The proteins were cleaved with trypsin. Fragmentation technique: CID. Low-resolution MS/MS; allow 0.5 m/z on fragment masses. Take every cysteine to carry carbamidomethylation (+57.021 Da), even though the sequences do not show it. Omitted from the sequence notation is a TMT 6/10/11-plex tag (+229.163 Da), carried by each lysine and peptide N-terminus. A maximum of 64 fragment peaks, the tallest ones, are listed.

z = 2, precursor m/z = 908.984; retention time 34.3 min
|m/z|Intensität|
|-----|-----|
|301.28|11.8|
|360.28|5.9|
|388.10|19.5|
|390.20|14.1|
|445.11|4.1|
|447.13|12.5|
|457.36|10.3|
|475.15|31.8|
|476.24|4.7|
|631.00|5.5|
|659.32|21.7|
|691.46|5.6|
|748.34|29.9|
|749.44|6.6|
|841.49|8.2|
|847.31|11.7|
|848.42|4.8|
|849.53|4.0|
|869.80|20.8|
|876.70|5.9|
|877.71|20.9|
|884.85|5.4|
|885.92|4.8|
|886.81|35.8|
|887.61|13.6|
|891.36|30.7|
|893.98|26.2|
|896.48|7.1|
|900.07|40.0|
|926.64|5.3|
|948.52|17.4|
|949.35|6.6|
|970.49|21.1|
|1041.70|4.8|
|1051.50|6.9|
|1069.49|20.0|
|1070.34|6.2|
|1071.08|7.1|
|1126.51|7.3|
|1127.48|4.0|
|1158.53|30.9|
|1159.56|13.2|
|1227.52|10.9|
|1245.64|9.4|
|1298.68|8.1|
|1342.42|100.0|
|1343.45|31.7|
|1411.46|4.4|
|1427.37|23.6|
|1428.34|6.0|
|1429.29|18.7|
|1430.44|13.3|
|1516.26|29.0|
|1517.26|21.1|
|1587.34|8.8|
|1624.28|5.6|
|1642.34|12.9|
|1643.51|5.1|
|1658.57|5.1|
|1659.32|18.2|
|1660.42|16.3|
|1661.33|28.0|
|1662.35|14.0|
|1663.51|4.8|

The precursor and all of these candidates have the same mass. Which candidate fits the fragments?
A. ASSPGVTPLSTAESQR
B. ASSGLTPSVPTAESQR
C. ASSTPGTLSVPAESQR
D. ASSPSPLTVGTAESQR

Choose D, ASSPSPLTVGTAESQR.

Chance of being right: 99%
What each peak is:
- 301.28: b1
- 360.28: a2
- 388.10: b2
- 390.20: y3
- 447.13: a3
- 457.36: b3-H2O
- 475.15: b3
- 476.24: b3 isotope
- 659.32: b5
- 691.46: y6
- 748.34: y7
- 749.44: y7 isotope
- 841.49: a7
- 847.31: y8
- 848.42: y8 isotope
- 900.07: prec-H2O 2+
- 948.52: y9
- 949.35: y9 isotope
- 970.49: b8
- 1051.50: b9-H2O
- 1069.49: b9
- 1070.34: b9 isotope
- 1126.51: b10
- 1127.48: b10 isotope
- 1158.53: y11
- 1159.56: y11 isotope
- 1227.52: b11
- 1245.64: y12
- 1298.68: b12
- 1342.42: y13
- 1343.45: y13 isotope
- 1411.46: y14-H2O